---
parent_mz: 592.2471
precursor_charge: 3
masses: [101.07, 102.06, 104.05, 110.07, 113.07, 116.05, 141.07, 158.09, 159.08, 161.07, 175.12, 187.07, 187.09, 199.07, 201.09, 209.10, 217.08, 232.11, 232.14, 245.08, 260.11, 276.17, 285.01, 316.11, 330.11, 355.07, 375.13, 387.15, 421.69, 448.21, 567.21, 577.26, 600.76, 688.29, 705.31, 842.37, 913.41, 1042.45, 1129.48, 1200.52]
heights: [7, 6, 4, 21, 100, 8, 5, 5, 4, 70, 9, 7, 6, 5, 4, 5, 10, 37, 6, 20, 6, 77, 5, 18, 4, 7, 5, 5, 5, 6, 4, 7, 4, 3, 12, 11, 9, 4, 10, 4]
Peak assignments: 175.12 y1 | 276.17 y2 | 448.21 y4 | 577.26 y5 | 705.31 y6 | 842.37 y7 | 421.69 y7^2 | 913.41 y8 | 1042.45 y9 | 1129.48 y10 | 1200.52 y11 | 600.76 y11^2 | 260.11 b2 | 375.13 b3 | 158.09 y1-NH3 | 688.29 y6-NH3 | 161.07 a1 | 232.11 a2 | 141.07 int(AS-H2O) | 159.08 int(AS) | 187.07 int(AD) | 199.07 int(SE-H2O) | 201.09 int(EA) | 209.10 int(AH) | 217.08 int(SE) | 245.08 int(DE) | 316.11 int(ADE) | 387.15 int(ADEA) | 101.07 immonium Q | 102.06 immonium E | 104.05 immonium M | 110.07 immonium H
Potential peptides:
1) [Carbamidomethyl]-MADEAASEAHQEGDTR, 0.70
Observed mass: 1773.719 Da

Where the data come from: The sample originates from Rattus norvegicus. Enzymatic digestion was performed using trypsin.